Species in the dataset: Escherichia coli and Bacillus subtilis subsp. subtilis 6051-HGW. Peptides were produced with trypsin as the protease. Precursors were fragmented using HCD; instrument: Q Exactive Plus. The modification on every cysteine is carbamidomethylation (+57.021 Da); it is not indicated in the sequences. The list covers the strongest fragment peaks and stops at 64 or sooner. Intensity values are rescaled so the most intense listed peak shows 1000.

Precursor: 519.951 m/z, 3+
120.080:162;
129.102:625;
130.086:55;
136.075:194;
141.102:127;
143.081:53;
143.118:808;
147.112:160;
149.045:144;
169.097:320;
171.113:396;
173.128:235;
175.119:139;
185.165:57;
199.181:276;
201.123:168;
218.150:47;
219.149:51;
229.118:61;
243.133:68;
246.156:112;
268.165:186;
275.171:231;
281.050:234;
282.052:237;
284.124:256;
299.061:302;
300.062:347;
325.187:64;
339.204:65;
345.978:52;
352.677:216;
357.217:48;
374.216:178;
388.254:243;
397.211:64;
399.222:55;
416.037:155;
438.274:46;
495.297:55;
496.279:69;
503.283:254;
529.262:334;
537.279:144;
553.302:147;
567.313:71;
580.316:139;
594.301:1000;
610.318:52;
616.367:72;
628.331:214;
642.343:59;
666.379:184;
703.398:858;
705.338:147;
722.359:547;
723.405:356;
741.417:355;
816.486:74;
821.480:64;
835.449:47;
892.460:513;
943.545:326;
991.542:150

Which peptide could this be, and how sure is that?
AVIDPAVGLQGYQAR 99%

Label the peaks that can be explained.
175.119 [y1], 246.156 [y2], 374.216 [y3], 537.279 [y4], 594.301 [y5], 722.359 [y6], 835.449 [y7], 892.460 [y8], 991.542 [y9], 580.316 [y11^2+], 171.113 [b2], 399.222 [b4], 496.279 [b5], 567.313 [b6], 666.379 [b7], 723.405 [b8], 705.338 [y6-NH3], 143.118 [a2], 268.165 [int. PAV], 284.124 [int. DPA], 325.187 [int. PAVG], 397.211 [int. IDPA], 438.274 [int. PAVGL], 136.075 [imm. Y]

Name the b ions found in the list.
b2, b4, b5, b6, b7 and b8.

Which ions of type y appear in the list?
y1, y2, y3, y4, y5, y6, y7, y8, y9 and y11.

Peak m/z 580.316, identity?
The peak at m/z 580.316 is assigned to y11^2+, which represents the last 11 residues (PAVGLQGYQAR), charge 2+.

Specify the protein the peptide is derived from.
Succinate--CoA ligase [ADP-forming] subunit beta (sucC, P80886, Bacillus subtilis), residues 147 to 161.